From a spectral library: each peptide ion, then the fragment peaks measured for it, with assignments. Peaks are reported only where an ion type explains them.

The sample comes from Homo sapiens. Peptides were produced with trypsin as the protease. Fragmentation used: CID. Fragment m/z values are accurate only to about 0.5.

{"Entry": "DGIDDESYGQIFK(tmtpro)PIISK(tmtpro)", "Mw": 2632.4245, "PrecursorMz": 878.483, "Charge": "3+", "mz": [451.46, 538.45, 647.70, 651.61, 652.71, 721.24, 764.73, 777.75, 861.80, 862.80, 952.50, 992.46, 995.26, 1062.55, 1193.72, 1194.72], "int": [0.08, 0.17, 0.22, 0.12, 0.03, 0.34, 0.03, 0.14, 1.00, 0.40, 0.08, 0.12, 0.04, 0.03, 0.12, 0.06], "label": ["y1", "y2", "y6^2", "y3", "y3 iso1", "y7^2", "y4", "y8^2 or y15-18^3", "y5", "y5 iso1", "b9", "b15^2", "y12^2", "b10-18", "b11", "b11 iso1"]}
Confidence: almost certain

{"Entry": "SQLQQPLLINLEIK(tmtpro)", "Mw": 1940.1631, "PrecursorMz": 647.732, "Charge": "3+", "mz": [329.21, 403.95, 451.41, 452.39, 457.31, 460.96, 517.63, 564.47, 565.48, 574.17, 585.35, 586.35, 625.11, 675.53, 679.29, 680.58, 689.67, 693.54, 694.50, 743.16, 746.23, 795.50, 796.48, 806.64, 908.64, 909.60, 1021.63, 1022.64, 1135.64], "int": [0.05, 0.05, 1.00, 0.20, 0.08, 0.15, 0.42, 0.68, 0.17, 0.14, 0.40, 0.11, 0.33, 0.04, 0.89, 0.11, 0.45, 0.24, 0.08, 0.13, 0.44, 0.15, 0.07, 0.05, 0.24, 0.14, 0.17, 0.11, 0.04], "label": ["b3", "y4^2", "y1", "y1 iso1", "b4", "y5^2", "y6^2", "y2", "y2 iso1", "y7^2", "b5", "b5 iso1", "b11^2", "y3-18", "y9^2", "b12-18^2", "b12^2", "y3", "y3 iso1", "y10^2", "b13^2", "b7", "b7 iso1", "y4", "b8", "b8 iso1", "b9", "b9 iso1", "b10"]}
Confidence: almost certain

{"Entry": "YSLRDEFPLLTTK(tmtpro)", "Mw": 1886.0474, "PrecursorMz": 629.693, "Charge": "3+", "mz": [451.37, 452.35, 489.01, 552.48, 553.50, 608.95, 618.07, 624.00, 653.47, 654.58, 659.58, 668.60, 710.17, 719.19, 911.52], "int": [0.23, 0.03, 0.07, 0.19, 0.05, 0.06, 1.00, 0.16, 0.17, 0.08, 0.09, 0.19, 0.17, 0.14, 0.03], "label": ["y1", "y1 iso1", "y6^2", "y2", "y2 iso1", "b10-18^2", "b10^2", "prec-18^3", "y3", "y3 iso1", "b11-18^2", "b11^2", "b12-18^2", "b12^2", "b7"]}
Confidence: almost certain

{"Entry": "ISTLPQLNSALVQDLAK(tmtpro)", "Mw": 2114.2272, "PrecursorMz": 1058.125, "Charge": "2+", "mz": [451.37, 522.45, 635.47, 750.50, 851.14, 861.60, 878.68, 907.60, 977.72, 1090.84, 1120.93, 1161.78, 1219.85, 1220.99, 1248.85, 1362.94, 1476.02, 1701.18], "int": [0.27, 0.10, 0.09, 0.16, 1.00, 0.08, 0.33, 0.18, 0.25, 0.17, 0.07, 0.12, 0.10, 0.07, 0.13, 0.21, 0.08, 0.22], "label": ["y1", "y2", "y3", "y4", "y13^2", "y5-17", "y5", "y14^2", "y6", "y7", "b11-18", "y8", "b12-18", "b12-18 iso1", "y9", "y10", "y11", "y13"]}
Confidence: almost certain

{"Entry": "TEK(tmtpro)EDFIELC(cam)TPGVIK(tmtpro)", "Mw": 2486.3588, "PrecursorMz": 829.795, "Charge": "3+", "mz": [409.53, 451.47, 452.45, 460.03, 564.53, 565.48, 649.03, 663.53, 696.80, 705.75, 720.68, 782.14, 785.78, 791.31, 817.80, 818.74, 913.39, 918.82, 919.78, 953.87, 962.95, 1019.47, 1054.74, 1078.83, 1167.76], "int": [0.28, 0.31, 0.11, 0.08, 0.76, 0.16, 0.09, 0.09, 0.14, 0.26, 0.09, 0.09, 0.24, 0.11, 0.79, 0.45, 0.08, 0.17, 0.08, 0.33, 1.00, 0.52, 0.09, 0.15, 0.13], "label": ["y5^2", "y1", "y1 iso1", "y6^2", "y2", "y2 iso1", "b8^2", "b3", "b9-18^2", "b9^2", "y4", "y11-18^2", "b10^2", "y11^2", "y5", "y5 iso1", "y13^2 or b13^2", "y6", "y6 iso1", "b14-18^2", "b14^2", "b15^2", "b6", "y7", "b7"]}
Confidence: almost certain